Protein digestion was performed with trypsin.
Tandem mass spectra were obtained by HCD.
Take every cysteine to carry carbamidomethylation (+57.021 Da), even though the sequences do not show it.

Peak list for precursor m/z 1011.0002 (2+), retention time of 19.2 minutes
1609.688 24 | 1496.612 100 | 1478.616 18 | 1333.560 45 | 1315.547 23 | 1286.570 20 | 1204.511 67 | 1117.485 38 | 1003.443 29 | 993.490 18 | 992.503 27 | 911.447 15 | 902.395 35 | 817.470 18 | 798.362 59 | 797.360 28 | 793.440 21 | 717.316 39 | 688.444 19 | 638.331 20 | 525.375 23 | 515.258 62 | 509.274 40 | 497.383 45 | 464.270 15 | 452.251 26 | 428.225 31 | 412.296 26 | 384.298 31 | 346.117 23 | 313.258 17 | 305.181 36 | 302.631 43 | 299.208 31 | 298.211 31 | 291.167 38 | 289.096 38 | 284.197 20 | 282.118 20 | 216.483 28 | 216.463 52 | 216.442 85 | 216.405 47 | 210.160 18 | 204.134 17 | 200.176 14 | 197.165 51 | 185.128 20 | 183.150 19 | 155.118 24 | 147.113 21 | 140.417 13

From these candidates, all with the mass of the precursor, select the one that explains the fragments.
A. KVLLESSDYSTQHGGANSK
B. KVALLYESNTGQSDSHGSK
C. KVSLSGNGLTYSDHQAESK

Choice B (KVALLYESNTGQSDSHGSK).

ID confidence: secure, 99%
Assigned peaks: 147.113 (y1), 185.128 (AL internal), 200.176 (a2), 210.160 (b2-18), 282.118 (SHG internal), 284.197 (VAL internal), 291.167 (y3), 298.211 (ALL internal), 299.208 (b3), 384.298 (a4), 412.296 (b4), 428.225 (y4), 497.383 (a5), 515.258 (y5), 525.375 (b5), 688.444 (b6), 717.316 (y7), 817.470 (b7), 902.395 (y9), 1003.443 (y10), 1117.485 (y11), 1204.511 (y12), 1315.547 (y13-18), 1333.560 (y13), 1478.616 (y14-18), 1496.612 (y14), 1609.688 (y15)